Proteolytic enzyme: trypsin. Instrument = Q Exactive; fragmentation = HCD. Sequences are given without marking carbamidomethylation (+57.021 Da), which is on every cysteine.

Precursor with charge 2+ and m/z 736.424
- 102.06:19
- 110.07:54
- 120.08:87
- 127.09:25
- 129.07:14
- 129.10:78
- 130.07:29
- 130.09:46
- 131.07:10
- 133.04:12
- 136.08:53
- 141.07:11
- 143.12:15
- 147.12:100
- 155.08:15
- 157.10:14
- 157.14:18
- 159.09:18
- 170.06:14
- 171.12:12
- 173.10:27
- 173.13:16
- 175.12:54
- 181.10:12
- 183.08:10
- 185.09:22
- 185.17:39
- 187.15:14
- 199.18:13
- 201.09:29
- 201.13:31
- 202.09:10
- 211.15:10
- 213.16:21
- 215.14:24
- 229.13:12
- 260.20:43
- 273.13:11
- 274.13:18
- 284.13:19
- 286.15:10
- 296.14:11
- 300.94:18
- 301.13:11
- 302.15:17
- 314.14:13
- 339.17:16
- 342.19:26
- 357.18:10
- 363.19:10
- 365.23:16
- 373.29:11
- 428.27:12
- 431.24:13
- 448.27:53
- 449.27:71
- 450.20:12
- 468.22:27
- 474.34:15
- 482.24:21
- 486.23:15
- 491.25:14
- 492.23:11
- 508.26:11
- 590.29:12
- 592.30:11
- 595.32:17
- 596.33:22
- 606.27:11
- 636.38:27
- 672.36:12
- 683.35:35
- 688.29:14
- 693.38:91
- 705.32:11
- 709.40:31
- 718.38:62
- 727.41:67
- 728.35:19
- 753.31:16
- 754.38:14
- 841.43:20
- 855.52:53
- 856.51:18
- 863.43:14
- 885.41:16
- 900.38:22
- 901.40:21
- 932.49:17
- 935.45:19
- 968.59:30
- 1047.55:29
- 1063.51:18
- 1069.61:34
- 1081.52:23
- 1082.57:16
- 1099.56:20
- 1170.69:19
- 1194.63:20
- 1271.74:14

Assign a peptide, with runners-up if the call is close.
EATTTLHMLTLLK (high)

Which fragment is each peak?
m/z 102.06: a1
m/z 110.07: imm. H
m/z 129.10: y1-H2O
m/z 130.09: y1-NH3
m/z 147.12: y1
m/z 173.10: a2
m/z 183.08: b2-H2O
m/z 201.09: b2
m/z 260.20: y2
m/z 428.27: y7++
m/z 474.34: y4
m/z 486.23: b5-H2O
m/z 636.38: y11++
m/z 727.41: precursor-H2O++
m/z 754.38: b7
m/z 855.52: y7
m/z 885.41: b8
m/z 968.59: y8
m/z 1081.52: b10-H2O
m/z 1099.56: b10
m/z 1170.69: y10
m/z 1194.63: b11-H2O
m/z 1271.74: y11

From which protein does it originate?
RRP12-like protein (RRP12, Q5JTH9), residues 300 to 312.

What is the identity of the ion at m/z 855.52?
m/z 855.52, ion y7, the last 7 residues (HMLTLLK), charge 1+.

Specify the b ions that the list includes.
b2, b7, b8 and b10.

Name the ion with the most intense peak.
Identity of m/z 147.12: y1 - the last residue (K), charge 1+.